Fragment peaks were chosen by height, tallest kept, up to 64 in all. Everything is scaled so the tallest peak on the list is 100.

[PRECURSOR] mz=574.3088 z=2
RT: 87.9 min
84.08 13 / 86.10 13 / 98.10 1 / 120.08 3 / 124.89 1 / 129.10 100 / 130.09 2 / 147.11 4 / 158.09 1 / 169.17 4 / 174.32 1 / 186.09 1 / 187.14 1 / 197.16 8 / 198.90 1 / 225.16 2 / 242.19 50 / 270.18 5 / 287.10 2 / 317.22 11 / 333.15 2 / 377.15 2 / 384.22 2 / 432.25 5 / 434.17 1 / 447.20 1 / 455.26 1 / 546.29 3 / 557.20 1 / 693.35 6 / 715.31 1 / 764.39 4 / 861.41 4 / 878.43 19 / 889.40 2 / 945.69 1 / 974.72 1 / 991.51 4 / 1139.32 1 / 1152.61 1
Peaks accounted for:
y1 147.11
y3 317.22
y4 432.25
y5 546.29
y6 693.35
y7 764.39
y8 878.43
y9 991.51
b2 270.18
b3 384.22
b4 455.26
y1-NH3 130.09
y8-NH3 861.41
a1 129.10
a2 242.19
internal-NA-CO 158.09
internal-NA 186.09
internal-NDG 287.10
internal-NAF 333.15
internal-FND 377.15
internal-FNDG 434.17
internal-NAFN 447.20
K-NH3 immonium 84.08
L/I immonium 86.10
F immonium 120.08
Peptide: (cam)-VINAFNDGLK
Confidence: 85%
Not ruled out: none of these, probability 15%
Mods: carbamidomethylation on the N-terminus
Chemical formula: C51H82N14O16
Backbone bonds with an ion: 8 of 9

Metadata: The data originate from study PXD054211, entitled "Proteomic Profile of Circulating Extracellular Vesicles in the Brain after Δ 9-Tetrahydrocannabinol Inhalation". Source organism: Rattus norvegicus. CSF EVs isolated by size-exclusion columns, lysed in RIPA, chloroform/methanol precipitated, reduced, alkylated, trypsin digested, C18 desalted; nanoLC-MS/MS on Q Exactive HF-X with HCD, label-free quantitation, triplicate injections. Sample conditions: strain: Wistar; material: cerebrospinal fluid extracellular vesicles; extract: size-exclusion EV isolation, RIPA lysis, tryptic digest. Digest: trypsin. Instrument used: Q Exactive HF-X.